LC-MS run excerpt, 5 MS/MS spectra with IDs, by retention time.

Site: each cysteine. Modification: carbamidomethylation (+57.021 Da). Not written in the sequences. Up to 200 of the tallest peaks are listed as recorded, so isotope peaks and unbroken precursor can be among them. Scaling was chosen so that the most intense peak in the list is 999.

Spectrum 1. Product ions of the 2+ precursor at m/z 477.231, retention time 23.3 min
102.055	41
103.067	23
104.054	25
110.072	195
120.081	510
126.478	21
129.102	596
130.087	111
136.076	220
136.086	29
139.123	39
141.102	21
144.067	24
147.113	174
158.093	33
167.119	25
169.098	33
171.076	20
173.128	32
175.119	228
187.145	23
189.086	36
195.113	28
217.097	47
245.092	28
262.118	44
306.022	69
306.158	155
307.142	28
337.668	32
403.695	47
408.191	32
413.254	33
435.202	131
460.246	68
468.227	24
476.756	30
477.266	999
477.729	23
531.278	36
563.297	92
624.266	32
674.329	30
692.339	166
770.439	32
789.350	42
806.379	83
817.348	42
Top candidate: FNEKEMR (firm)
Chemical formula: C40H64N12O13S
Bond coverage: 6 of 6
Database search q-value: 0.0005
Fragment annotation: 102.055 = Imm-E, 104.054 = Imm-M, 120.081 = Imm-F, 158.093 = y1-NH3+, 175.119 = y1+, 245.092 = b2-NH3+, 262.118 = b2+, 306.158 = y2+, 337.668 = y5-H2O++, 403.695 = y6++, 435.202 = y3+, 468.227 = precursor-H2O++, 563.297 = y4+, 674.329 = y5-H2O+, 692.339 = y5+, 789.350 = y6-NH3+, 806.379 = y6+

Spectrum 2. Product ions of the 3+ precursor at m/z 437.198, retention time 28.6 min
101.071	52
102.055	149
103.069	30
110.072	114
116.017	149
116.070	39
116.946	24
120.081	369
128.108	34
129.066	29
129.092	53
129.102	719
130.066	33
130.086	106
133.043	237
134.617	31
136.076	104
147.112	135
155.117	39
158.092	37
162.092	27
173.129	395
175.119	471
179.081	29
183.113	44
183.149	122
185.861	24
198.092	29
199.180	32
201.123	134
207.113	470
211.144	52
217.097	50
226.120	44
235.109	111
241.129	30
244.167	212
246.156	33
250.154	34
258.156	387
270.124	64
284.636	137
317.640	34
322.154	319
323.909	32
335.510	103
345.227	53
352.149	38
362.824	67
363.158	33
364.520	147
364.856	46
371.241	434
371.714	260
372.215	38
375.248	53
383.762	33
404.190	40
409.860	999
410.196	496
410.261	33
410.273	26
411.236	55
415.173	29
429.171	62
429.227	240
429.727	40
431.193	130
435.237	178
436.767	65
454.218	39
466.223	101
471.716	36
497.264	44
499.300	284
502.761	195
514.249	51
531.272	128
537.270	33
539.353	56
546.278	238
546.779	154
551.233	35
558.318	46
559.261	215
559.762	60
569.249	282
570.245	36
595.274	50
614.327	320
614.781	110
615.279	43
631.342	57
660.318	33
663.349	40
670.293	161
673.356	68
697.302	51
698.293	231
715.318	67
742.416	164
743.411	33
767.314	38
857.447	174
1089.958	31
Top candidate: QWRDECLM[+15.9949]R (firm)
Chemical formula: C53H84N18O17S2
Bond coverage: 4 of 8
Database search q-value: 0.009
Fragment annotation: 101.071 = a1+, 102.055 = Imm-E, 133.043 = Imm-C(cam), 158.092 = y1-NH3+, 175.119 = y1+, 258.156 = y2-CH4SO+, 284.636 = b4-H2O++, 322.154 = y2+, 371.241 = y3-CH4SO+, 429.171 = b6-H2O++, 431.193 = precursor-H2O+++, 435.237 = y3+, 454.218 = b3-NH3+, 531.272 = y4-CH4SO+, 569.249 = b4-NH3+, 595.274 = y4+, 660.318 = y5-CH4SO+, 697.302 = b5-H2O+, 698.293 = b5-NH3+, 715.318 = b5+

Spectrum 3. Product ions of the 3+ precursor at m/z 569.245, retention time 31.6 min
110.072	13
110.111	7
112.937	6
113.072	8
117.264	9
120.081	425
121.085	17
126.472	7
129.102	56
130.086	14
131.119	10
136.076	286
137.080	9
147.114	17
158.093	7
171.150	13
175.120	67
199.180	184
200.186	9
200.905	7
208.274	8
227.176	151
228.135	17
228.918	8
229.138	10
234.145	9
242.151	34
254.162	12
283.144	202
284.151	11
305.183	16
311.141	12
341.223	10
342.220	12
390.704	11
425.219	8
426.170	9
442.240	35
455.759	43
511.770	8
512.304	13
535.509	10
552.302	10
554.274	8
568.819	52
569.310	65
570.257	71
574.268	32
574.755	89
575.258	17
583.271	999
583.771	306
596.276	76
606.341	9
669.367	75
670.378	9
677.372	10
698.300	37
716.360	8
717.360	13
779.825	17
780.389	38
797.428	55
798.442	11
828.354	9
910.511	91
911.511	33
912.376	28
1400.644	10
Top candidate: FYDDPRSNDGNSYR (good)
Chemical formula: C72H100N22O27
Bond coverage: 8 of 13
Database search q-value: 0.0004
Fragment annotation: 120.081 = Imm-F, 121.085 = Imm-F isotope, 136.076 = Imm-Y, 137.080 = Imm-Y isotope, 158.093 = y1-NH3+, 175.120 = y1+, 254.162 = int. PR, 283.144 = a2+, 311.141 = b2+, 425.219 = y3+, 426.170 = b3+, 574.268 = y10-H2O++, 574.755 = y10-NH3++, 575.258 = y10-NH3++ isotope, 583.271 = y10++, 583.771 = y10++ isotope, 596.276 = y5+, 698.300 = y12++, 779.825 = y13++, 912.376 = y8+

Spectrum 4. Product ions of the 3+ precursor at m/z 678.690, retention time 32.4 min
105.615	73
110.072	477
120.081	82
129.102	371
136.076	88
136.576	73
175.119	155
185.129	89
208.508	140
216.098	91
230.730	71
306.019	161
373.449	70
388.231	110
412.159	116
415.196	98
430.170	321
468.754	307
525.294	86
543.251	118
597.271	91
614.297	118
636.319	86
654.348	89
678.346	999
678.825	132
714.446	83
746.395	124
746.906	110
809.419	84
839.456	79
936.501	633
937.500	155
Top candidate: EYHLAINKEPNSLHGGVR (firm)
Chemical formula: C89H140N28O27
Bond coverage: 9 of 17
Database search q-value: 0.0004
Fragment annotation: 110.072 = Imm-H, 136.076 = Imm-Y, 175.119 = y1+, 185.129 = int. LA, 388.231 = y4+, 412.159 = b3-H2O+, 430.170 = b3+, 468.754 = y9++, 525.294 = y5+, 543.251 = b4+, 614.297 = b5+, 654.348 = y12++, 746.395 = y14++, 839.456 = y8+, 936.501 = y9+, 937.500 = y9+ isotope

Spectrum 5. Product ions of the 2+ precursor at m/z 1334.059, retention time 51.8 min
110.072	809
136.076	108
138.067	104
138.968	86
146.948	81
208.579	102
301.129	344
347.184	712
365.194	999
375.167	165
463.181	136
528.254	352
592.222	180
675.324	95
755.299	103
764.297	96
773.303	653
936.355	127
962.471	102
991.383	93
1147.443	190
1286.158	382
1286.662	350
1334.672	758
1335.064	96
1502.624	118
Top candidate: NLHYFNSDSFASHPNYPYSDEY (good)
Chemical formula: C122H155N29O40
Bond coverage: 6 of 21
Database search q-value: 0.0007
Fragment annotation: 110.072 = Imm-H, 136.076 = Imm-Y, 301.129 = int. HY, 347.184 = b3-H2O+, 365.194 = b3+, 375.167 = int. PNY, 463.181 = int. PYSD, 528.254 = b4+, 592.222 = int. PYSDE, 675.324 = b5+, 755.299 = y6-H2O+, 773.303 = y6+, 936.355 = y7+, 1147.443 = y9+, 1502.624 = b13-H2O+

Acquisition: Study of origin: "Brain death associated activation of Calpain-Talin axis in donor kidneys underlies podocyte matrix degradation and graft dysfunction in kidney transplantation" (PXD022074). In terms of species, the sample is from Homo sapiens. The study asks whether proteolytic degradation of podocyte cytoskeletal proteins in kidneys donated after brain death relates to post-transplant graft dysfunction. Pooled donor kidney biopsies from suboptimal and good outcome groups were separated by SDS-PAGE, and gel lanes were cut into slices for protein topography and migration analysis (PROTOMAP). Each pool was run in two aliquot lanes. Biopsies homogenised in RIPA with inhibitors; pools of five per outcome separated by SDS-PAGE, lanes cut into horizontal slices, in-gel reduction, alkylation and trypsin digestion; nano-UHPLC-MS/MS on Q Exactive HF, label-free. Conditions of this sample: run type: fraction series; material: kidney cortex biopsy, pooled; fraction: gel slice 16. Enzyme: trypsin. Instrument = Q Exactive HF.